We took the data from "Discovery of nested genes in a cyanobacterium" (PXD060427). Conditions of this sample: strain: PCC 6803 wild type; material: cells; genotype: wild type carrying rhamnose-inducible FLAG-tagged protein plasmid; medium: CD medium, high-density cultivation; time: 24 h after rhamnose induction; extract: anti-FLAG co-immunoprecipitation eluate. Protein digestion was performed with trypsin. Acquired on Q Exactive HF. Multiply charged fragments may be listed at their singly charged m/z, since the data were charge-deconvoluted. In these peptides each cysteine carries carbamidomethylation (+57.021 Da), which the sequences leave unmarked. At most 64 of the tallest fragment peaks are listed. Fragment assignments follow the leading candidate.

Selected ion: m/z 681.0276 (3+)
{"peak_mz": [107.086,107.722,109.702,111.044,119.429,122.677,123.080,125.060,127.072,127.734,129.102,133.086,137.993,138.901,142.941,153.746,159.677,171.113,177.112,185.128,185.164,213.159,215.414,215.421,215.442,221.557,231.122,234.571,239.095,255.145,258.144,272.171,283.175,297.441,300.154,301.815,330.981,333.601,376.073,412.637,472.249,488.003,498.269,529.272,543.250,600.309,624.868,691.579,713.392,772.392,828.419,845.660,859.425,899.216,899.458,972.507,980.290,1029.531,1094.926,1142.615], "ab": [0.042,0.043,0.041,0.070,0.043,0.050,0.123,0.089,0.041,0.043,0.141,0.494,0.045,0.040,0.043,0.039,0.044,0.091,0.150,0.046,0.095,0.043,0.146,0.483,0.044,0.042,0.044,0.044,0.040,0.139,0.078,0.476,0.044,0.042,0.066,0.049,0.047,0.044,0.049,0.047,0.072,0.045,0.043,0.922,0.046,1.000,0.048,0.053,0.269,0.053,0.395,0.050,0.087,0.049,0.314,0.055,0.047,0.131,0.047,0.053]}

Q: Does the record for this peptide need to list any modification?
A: No, none to report.

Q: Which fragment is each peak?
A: int. LG 171.11 | int. LA 185.13 | y2-NH3 255.15 | int. SLG 258.14 | y2 272.17 | int. LAD 300.15 | y4 472.25 | y5 529.27 | y6 600.31 | y7 713.39 | b7 772.39 | y8 828.42 | b8 859.43 | y9 899.46 | b9 972.51 | b10 1029.53 | b11 1142.62

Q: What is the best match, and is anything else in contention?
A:
1. TKTNNNVSLGLADLAGAEPR (firm, 99%)

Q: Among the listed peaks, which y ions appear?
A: y2, y4, y5, y6, y7, y8 and y9.

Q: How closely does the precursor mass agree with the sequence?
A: Calc. m/z 681.0273, error +0.5 ppm.